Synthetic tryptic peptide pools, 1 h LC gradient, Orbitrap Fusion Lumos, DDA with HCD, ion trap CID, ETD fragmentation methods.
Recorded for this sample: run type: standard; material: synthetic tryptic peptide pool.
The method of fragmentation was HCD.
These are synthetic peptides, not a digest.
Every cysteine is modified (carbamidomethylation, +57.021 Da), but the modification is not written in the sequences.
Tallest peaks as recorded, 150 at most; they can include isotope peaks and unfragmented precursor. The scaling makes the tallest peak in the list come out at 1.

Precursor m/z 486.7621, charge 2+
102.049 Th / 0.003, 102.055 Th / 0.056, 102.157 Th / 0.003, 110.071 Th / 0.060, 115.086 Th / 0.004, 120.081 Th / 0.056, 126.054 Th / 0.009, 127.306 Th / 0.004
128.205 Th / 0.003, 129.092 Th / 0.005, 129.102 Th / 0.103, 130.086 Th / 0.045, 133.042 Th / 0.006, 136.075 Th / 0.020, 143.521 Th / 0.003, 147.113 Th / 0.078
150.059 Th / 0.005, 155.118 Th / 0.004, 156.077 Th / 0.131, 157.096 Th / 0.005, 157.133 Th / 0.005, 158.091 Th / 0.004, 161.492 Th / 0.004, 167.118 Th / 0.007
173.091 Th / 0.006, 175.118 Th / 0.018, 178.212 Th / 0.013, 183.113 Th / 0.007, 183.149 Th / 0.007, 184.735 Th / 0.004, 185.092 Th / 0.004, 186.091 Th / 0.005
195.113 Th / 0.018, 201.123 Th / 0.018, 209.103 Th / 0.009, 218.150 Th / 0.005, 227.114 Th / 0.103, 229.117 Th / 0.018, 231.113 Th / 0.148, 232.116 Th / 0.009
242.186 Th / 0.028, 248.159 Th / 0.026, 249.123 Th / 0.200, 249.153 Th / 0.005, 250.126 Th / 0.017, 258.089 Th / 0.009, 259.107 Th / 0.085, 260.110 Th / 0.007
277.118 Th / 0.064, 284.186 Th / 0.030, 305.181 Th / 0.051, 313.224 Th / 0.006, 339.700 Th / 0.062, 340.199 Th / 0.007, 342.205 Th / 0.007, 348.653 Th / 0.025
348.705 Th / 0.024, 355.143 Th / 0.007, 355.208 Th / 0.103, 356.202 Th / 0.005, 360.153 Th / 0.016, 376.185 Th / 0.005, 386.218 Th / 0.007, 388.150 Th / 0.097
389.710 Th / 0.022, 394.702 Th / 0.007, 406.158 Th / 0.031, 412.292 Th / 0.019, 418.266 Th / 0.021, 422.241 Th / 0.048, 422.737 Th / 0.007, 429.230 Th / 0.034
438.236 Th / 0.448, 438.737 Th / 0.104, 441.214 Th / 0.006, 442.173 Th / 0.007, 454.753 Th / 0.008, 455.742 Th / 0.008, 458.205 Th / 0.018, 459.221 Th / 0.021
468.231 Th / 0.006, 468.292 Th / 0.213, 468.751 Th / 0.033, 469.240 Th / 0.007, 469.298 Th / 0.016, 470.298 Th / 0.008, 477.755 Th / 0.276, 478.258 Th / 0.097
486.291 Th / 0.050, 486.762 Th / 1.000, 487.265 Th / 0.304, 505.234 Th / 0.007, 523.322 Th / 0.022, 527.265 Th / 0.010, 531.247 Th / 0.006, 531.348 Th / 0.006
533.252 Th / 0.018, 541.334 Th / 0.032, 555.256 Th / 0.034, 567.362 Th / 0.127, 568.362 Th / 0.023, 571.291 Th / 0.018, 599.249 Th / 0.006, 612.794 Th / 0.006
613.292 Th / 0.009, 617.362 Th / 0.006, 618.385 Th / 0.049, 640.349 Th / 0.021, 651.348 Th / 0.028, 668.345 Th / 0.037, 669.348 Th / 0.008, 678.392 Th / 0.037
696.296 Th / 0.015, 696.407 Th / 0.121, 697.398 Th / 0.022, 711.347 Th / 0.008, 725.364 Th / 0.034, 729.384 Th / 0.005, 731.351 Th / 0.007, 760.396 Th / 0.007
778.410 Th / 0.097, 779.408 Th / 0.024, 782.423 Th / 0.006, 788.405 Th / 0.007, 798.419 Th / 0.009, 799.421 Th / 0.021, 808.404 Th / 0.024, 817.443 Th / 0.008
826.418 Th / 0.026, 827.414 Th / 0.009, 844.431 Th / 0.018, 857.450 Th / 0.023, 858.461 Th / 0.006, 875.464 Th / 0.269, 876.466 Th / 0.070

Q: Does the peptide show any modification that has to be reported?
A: No, none.

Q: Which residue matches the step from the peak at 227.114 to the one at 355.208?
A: Subtraction gives 128.094, which matches the residue mass of lysine (K) (128.095).

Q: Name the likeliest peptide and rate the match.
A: EFEVLKAH
Estimated probability: 0.99

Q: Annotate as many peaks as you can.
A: y1 = 156.077, y2 = 227.114, y3 = 355.208, y4 = 468.292, y5 = 567.362, y5^2 = 284.186, y6 = 696.407, y6^2 = 348.705, y7^2 = 422.241, b2 = 277.118, b3 = 406.158, b4 = 505.234, b7 = 817.443, y2-H2O = 209.103, y6-H2O = 678.392, y6-H2O^2 = 339.700, b2-H2O = 259.107, b3-H2O = 388.150, b6-NH3 = 729.384, a1 = 102.055, a2 = 249.123, p-H2O^2 = 477.755, p^2 = 486.762, internal EV-CO = 201.123, internal EV = 229.117, internal LK = 242.186, internal LKA = 313.224, internal EVL = 342.205, internal FEV = 376.185, internal VLKA = 412.292, internal EVLK = 470.298, imm H = 110.071, imm F = 120.081, a2 isotope = 250.126, b2-H2O isotope = 260.110, y6-H2O^2 isotope = 340.199, y7^2 isotope = 422.737, y4 isotope = 469.298, p-H2O^2 isotope = 478.258, p^2 isotope = 487.265, y5 isotope = 568.362

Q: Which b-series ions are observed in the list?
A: b2, b3, b4 and b7.